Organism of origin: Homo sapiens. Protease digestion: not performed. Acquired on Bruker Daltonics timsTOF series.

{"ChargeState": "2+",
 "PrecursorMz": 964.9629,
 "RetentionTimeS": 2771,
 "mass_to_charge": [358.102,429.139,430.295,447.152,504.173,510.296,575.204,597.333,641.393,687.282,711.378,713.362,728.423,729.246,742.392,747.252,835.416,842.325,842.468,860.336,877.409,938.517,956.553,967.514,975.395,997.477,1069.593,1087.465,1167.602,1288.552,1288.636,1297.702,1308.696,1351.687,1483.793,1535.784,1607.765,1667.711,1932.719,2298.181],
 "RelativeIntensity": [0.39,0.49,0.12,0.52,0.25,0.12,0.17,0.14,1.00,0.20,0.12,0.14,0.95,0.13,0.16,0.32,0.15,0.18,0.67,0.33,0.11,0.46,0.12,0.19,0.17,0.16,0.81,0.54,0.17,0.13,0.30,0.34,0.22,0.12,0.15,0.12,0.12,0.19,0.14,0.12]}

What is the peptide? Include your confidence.
[Acetyl]-MDSAGQDINLNSPNKGLL
Estimated probability: 99%

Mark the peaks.
358.10,b(3)-H2O
429.14,b(4)-H2O
430.30,y(4)
447.15,b(4)
504.17,b(5)
510.30,int(PNKGL)
641.39,y(6)
728.42,y(7)
729.25,b(7)-H2O
747.25,b(7)
842.33,b(8)-H2O
842.47,y(8)
860.34,b(8)
938.52,y(9)-NH3
1069.59,y(10)
1087.47,b(10)
1288.55,b(12)
1297.70,y(12)
1667.71,b(16)-NH3

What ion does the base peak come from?
The identity of the m/z 641.393 peak is y(6): the last 6 residues (PNKGLL), charge 1+.

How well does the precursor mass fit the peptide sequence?
With a calculated m/z of 964.9727, the error comes to -10.2 ppm.